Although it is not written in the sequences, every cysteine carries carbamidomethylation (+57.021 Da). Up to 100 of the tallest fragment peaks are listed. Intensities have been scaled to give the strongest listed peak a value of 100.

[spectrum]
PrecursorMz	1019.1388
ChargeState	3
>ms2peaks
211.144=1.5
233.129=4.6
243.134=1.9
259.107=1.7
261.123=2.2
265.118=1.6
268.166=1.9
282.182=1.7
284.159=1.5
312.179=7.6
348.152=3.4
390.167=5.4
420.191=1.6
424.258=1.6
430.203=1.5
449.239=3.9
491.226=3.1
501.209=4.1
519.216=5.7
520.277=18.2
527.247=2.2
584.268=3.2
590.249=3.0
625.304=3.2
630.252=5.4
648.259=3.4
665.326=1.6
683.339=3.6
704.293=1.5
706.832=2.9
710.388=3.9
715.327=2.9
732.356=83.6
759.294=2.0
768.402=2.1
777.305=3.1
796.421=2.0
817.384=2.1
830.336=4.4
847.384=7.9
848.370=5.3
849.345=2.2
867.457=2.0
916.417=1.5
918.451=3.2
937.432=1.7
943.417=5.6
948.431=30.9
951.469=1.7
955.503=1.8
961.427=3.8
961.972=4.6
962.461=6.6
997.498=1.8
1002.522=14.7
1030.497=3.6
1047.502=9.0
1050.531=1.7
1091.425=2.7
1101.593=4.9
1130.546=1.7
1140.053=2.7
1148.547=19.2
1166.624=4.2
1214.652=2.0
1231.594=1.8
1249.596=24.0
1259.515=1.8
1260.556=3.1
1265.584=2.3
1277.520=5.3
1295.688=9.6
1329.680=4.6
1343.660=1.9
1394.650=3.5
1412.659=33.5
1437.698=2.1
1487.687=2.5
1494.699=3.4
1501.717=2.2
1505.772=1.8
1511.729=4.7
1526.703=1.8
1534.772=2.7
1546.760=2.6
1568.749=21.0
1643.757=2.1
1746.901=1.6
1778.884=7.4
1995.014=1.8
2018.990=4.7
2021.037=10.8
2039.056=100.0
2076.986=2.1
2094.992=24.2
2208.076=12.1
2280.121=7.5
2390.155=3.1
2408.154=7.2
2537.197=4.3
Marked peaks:
m/z 312.179: y2 +HR
m/z 449.239: y3 +H
m/z 520.277: y4 +A
m/z 732.356: y6 +PD
m/z 847.384: y7 +D
m/z 948.431: y8 +T
m/z 1047.502: y9 +V
m/z 1148.547: y10 +T
m/z 1249.596: y11 +T
m/z 625.304: y11^2
m/z 1412.659: y12 +Y
m/z 706.832: y12^2
m/z 1511.729: y13 +V
m/z 1568.749: y14 +G
m/z 1778.884: y16 +PI
m/z 918.451: y17^2 +G
m/z 961.972: y18^2 +S
m/z 2094.992: y20 +GD
m/z 2208.076: y21 +L
m/z 1140.053: y22^2 +A
m/z 2408.154: y23 +E
m/z 2537.197: y24 +E
m/z 259.107: b4
m/z 519.216: b6 +PY
m/z 648.259: b7 +E
m/z 777.305: b8 +E
m/z 961.427: b10 +AL
m/z 1277.520: b14
m/z 1643.757: b18
m/z 715.327: y6-NH3
m/z 1130.546: y10-H2O
m/z 1231.594: y11-H2O
m/z 1394.650: y12-H2O
m/z 1494.699: y13-NH3
m/z 2076.986: y20-H2O
m/z 2390.155: y23-H2O
m/z 501.209: b6-H2O
m/z 630.252: b7-H2O
m/z 759.294: b8-H2O
m/z 830.336: b9-H2O
m/z 943.417: b10-H2O
m/z 1259.515: b14-H2O
m/z 491.226: a6
m/z 211.144: internal PI
m/z 233.129: internal PY-CO
m/z 261.123: internal PY
m/z 265.118: internal YT
m/z 268.166: internal GPI
m/z 390.167: internal PYE
m/z 590.249: internal PYEEA
ID: GSGGPYEEALGDSGPIGVYTTVTDPDAHHR
ID confidence: firm, 99%
Chemical formula: C131H195N37O48; Calculated monoisotopic mass: 3054.3955 Da; Explained intensity: 62%; Bonds covered: 21 of 29; Protein: Glyoxalase-like domain protein (SRIMR7_31870, A0ABY3Z9H8); Position in protein: 64-93; Protein's organism: Streptomyces rimosus; Observed mass: 3054.395 Da

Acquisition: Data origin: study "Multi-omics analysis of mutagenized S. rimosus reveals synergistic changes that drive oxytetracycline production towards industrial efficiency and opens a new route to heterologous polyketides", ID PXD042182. Sample organism: Streptomyces rimosus subsp. rimosus. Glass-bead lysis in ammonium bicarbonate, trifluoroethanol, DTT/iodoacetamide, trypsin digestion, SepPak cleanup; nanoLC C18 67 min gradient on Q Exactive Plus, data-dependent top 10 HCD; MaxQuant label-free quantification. Recorded for this sample: material: cells. Proteins were proteolysed with trypsin. Where isotope peaks gave a fragment's charge, it was converted to its singly charged m/z.